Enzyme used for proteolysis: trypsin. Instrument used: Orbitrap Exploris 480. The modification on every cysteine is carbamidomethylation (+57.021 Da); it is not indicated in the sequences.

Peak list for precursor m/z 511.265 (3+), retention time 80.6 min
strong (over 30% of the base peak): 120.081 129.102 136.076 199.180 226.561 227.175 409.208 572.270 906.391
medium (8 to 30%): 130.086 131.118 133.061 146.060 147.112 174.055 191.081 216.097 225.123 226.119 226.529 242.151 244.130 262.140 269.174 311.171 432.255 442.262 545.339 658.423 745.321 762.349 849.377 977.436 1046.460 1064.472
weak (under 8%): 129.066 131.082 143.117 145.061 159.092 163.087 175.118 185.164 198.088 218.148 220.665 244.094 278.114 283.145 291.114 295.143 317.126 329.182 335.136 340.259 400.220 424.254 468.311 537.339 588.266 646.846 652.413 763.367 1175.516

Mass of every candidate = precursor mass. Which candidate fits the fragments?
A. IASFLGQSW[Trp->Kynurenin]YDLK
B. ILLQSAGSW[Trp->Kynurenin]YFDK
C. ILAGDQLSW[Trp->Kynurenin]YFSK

Option B. How many b and y ions does each candidate match? 1 for A, 11 for B and 2 for C.

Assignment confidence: fairly confident, 90%
Peak assignments:
199.180 → a2+
227.175 → b2+
120.081 → immonium F
409.208 → y3+
572.270 → y4+
129.102 → y1-H2O+
136.076 → immonium Y
906.391 → y7+
262.140 → y2+
147.112 → y1+
242.151 → int. LQ
1064.472 → y9+
130.086 → y1-NH3+
311.171 → int. LQS-H2O
244.130 → y2-H2O+
849.377 → y6+
216.097 → int. QS
745.321 → y5-NH3+
442.262 → int. LLQS
762.349 → y5+
977.436 → y8+
1046.460 → y9-H2O+
198.088 → int. QS-H2O
335.136 → int. GSW[Trp->Kynurenin]
278.114 → int. SW[Trp->Kynurenin]
537.339 → b5-H2O+
340.259 → b3+
129.066 → int. AG
145.061 → int. GS
400.220 → int. LQSA
329.182 → int. LQS
159.092 → immonium W
317.126 → int. GSW[Trp->Kynurenin]-H2O